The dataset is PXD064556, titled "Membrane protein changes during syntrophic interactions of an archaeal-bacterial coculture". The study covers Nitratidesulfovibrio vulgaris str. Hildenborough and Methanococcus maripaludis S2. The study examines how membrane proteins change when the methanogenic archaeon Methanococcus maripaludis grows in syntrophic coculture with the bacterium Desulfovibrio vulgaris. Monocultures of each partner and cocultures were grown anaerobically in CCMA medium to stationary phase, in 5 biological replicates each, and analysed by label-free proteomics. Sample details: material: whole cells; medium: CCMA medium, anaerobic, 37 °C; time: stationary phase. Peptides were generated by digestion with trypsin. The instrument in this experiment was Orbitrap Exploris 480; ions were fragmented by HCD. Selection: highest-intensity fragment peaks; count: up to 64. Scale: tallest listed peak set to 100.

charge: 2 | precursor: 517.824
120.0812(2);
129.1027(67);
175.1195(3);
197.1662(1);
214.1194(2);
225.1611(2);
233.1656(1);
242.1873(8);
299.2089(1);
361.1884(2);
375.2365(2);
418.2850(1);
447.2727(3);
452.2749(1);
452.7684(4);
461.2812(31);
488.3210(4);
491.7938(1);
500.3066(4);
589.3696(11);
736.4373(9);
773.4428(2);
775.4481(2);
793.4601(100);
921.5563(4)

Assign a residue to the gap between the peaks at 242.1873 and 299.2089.
That is a gap of 57.0216, so it matches glycine (G) (residue mass 57.0215).

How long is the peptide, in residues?
9 amino acid residues.

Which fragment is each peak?
120.0812: imm F, 175.1195: y1, 225.1611: b2-NH3, 242.1873: b2, 299.2089: b3, 375.2365: y3, 452.2749: y8-H2O²⁺, 452.7684: y8-NH3²⁺, 461.2812: y8²⁺, 488.3210: y4, 589.3696: y5, 736.4373: y6, 775.4481: y7-H2O, 793.4601: y7, 921.5563: y8

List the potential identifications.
{"LKGFTLSLR": "confident"}